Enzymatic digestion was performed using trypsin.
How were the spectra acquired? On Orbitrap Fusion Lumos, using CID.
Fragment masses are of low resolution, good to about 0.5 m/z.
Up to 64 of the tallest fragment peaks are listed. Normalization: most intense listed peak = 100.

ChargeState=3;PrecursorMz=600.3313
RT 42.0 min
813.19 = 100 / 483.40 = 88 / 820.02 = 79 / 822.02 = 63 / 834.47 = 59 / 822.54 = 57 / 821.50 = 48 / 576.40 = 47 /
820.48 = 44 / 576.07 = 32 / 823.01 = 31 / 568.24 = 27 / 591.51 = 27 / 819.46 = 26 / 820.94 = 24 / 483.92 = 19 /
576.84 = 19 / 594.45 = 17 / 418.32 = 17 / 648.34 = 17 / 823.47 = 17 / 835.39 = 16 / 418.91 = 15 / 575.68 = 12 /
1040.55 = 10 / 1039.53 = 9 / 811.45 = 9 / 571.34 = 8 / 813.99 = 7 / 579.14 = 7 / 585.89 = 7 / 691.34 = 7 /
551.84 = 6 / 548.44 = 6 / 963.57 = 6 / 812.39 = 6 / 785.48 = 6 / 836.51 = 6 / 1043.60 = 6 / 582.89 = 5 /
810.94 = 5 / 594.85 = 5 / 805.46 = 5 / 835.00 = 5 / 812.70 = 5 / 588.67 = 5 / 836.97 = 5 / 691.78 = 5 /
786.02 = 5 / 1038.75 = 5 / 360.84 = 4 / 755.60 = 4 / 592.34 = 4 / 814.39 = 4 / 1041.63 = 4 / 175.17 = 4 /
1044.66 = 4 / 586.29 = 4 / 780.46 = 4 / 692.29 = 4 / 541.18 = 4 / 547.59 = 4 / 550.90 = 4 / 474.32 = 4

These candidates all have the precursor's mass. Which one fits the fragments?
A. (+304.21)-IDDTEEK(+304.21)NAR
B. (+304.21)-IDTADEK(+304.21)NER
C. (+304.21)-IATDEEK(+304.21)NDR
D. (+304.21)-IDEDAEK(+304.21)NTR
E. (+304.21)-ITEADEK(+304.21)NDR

E, namely (+304.21)-ITEADEK(+304.21)NDR. Counting the matched b and y ions gives 6 for A, 7 for B, 11 for C, 5 for D and 13 for E.

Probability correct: 99%
What each peak is: 175.17 is y1, 418.32 is b1, 418.91 is y4^2+, 483.40 is y5^2+, 576.40 is y7^2+, 594.45 is precursor-H2O^3+, 648.34 is b3, 755.60 is b8^2+, 813.19 is b9^2+, 819.46 is y4-NH3, 834.47 is b5, 963.57 is b6